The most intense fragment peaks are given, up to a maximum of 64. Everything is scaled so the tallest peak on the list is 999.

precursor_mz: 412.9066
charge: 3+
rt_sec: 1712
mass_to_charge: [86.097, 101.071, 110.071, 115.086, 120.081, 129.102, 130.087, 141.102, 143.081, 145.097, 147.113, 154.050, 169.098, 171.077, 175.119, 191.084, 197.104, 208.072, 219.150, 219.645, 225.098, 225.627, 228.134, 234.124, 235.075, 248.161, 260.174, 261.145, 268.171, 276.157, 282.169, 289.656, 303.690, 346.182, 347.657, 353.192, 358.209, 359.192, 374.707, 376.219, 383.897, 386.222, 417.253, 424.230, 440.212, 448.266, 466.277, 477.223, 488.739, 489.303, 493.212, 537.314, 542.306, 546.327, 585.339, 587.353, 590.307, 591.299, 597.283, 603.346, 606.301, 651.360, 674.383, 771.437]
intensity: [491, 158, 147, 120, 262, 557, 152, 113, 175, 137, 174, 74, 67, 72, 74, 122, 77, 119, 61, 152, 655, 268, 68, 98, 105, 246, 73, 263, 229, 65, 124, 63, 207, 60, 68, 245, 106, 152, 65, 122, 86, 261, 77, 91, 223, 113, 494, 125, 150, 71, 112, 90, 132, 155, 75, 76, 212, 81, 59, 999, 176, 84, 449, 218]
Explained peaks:
m/z 147.11: y1 +K
m/z 248.16: y2 +T
m/z 376.22: y3 +Q
m/z 489.30: y4 +L
m/z 546.33: y5 +G
m/z 603.35: y6 +G
m/z 674.38: y7 +A
m/z 771.44: y8 +P
m/z 386.22: y8(2+)
m/z 383.90: y11(3+) +HKI
m/z 225.10: b2 +SH
m/z 353.19: b3 +K
m/z 466.28: b4 +I
m/z 282.17: b5(2+) +P
m/z 374.71: b8(2+) +AGG
m/z 129.10: y1-H2O
m/z 130.09: y1-NH3
m/z 358.21: y3-H2O
m/z 359.19: y3-NH3
m/z 585.34: y6-H2O
m/z 448.27: b4-H2O
m/z 197.10: a2
m/z 141.10: int(PA-CO)
m/z 169.10: int(PA)
m/z 228.13: int(GGL)
m/z 86.10: L/I immonium
m/z 101.07: Q immonium
m/z 110.07: H immonium
Peptide: SHKIPAGGLQTK [99%]
Modified residues: none
Error: -0.5 ppm
Explained intensity: 59%
Cleavages seen: 11 of 11
Protein: Putative alkaline phosphatase (PBR_0795, D8E0H0)
Measured neutral mass: 1235.698 Da

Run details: The analysed material came from Segatella baroniae B14. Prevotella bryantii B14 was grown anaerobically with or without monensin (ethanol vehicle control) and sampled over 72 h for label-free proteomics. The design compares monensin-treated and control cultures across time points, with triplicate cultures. Conditions of this sample: strain: B14; material: cells; medium: M2-B. The sample was digested using trypsin. Acquisition: HCD on Q Exactive HF.